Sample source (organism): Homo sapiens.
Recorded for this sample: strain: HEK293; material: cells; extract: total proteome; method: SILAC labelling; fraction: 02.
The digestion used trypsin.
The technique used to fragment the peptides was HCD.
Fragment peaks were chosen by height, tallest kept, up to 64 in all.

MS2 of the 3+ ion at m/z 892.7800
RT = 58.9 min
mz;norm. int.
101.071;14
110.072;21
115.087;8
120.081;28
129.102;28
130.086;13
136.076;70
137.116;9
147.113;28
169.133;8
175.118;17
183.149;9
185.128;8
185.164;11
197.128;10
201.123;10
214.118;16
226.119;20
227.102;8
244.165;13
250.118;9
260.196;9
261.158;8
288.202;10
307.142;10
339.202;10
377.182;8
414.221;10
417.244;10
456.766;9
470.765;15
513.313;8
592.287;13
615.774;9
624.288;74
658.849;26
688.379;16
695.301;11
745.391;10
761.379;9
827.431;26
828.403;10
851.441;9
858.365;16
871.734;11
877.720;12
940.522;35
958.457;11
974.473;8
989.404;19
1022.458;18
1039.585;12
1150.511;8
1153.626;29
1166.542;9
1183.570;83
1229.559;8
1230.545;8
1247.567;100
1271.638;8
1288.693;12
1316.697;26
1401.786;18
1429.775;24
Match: GDIGRTNLIVNYLPQNM(+15.99)TQDELR [high, 99%]
Formula: C113H186N34O39S
Calculated monoisotopic mass: 2675.3337 Da
Bonds covered: 12 of 22
Source protein: ELAV-like protein 1 (ELAVL1, Q15717)
Species: Homo sapiens
Stretches of unproven order: G1-L8, N16-M17, T18-D20
Annotated peaks: Q immonium 101.071; Y immonium 136.076; y(1) 175.118; int. VN 214.118; int. PQ 226.119; y(2) 288.202; int. LPQ 339.202; int. VNY 377.182; b(8)^2 414.221; y(3) 417.244; b(9)^2 470.765; y(10)-CH4SO^2 592.287; y(10)-NH3^2 615.774; y(10)^2 624.288; b(12)^2 658.849; y(6) 761.379; b(8) 827.431; b(9) 940.522; y(8)-CH4SO 958.457; y(8) 1022.458; b(10) 1039.585; y(9) 1150.511; b(11) 1153.626; y(10)-CH4SO 1183.570; y(10)-H2O 1229.559; y(10)-NH3 1230.545; y(10) 1247.567; a(12) 1288.693; b(12) 1316.697; a(13) 1401.786; b(13) 1429.775